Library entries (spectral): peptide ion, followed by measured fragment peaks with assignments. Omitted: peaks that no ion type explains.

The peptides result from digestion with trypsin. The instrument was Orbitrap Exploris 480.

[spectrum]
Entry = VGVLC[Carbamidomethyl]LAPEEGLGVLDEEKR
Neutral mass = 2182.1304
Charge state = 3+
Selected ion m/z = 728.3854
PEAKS
1470.7460,653 y13
1244.6228,199 y11
1115.6082,268 y10
1058.5651,288 y9
964.4831,238 y17^2+
945.4929,714 y8
907.9506,255 y16^2+
789.3986,590 y6
771.3850,717 y14^2+
735.8707,1000 y13^2+
676.3239,312 y5
614.3218,153 y11-17^2+
561.2946,263 y4
529.2819,214 b5
430.2081,155 int. GVLC[Carbamidomethyl]
387.2026,236 int. LC[Carbamidomethyl]L
356.1454,174 int. PEE
345.1555,261 int. C[Carbamidomethyl]LA
274.1213,487 int. LC[Carbamidomethyl]
270.1790,156 int. GVL
256.1646,507 b3
246.1249,165 int. LC[Carbamidomethyl]-28
229.1176,155 int. LD
227.1006,190 int. PE
213.1579,213 int. VL
201.1220,328 int. LD-28
185.1631,326 int. VL-28
185.1275,177 int. LA
175.1179,753 y1
171.1114,188 int. GL
169.0956,266 int. AP
157.1322,260 int. LA-28
157.0961,363 b2
143.1165,401 int. GL-28
129.1014,893 a2
ID confidence: 0.99

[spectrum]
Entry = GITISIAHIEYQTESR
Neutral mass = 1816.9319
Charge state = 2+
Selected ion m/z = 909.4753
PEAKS
1433.6925,957 y12
1233.5781,1000 y10
1162.5292,991 y9
1025.4840,741 y8
912.4095,544 y7
824.9094,317 y14^2+ M+1
824.4058,220 y14^2+
793.4489,326 b8
717.3530,426 y12^2+
617.2918,225 y10^2+
454.2630,306 b5-18
272.1598,403 b3
254.1499,306 b3-18
215.1391,180 int. IT
201.1236,253 int. IS
183.1102,226 int. IS-18
175.1183,502 y1
171.1122,333 b2
143.1169,375 a2
ID confidence: 0.99

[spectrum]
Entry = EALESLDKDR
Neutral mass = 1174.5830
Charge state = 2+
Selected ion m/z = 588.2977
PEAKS
975.5064,245 y8
862.4188,432 y7
844.4108,108 y7-18
733.3778,541 y6
646.3509,156 y5
579.2916,195 precursor-18^2+
533.2670,138 y4
431.7157,95 y7^2+
422.7112,127 y7-18^2+
418.2403,198 y3
367.1947,126 y6^2+
296.1592,107 b3-18
290.1443,78 y2
243.1347,100 int. LE
215.1385,148 int. LE-28
201.0862,291 b2
185.1276,169 int. AL
183.0761,121 b2-18
175.1183,1000 y1
173.0916,199 a2
158.0920,144 y1-17
157.1330,102 int. AL-28
ID confidence: 0.99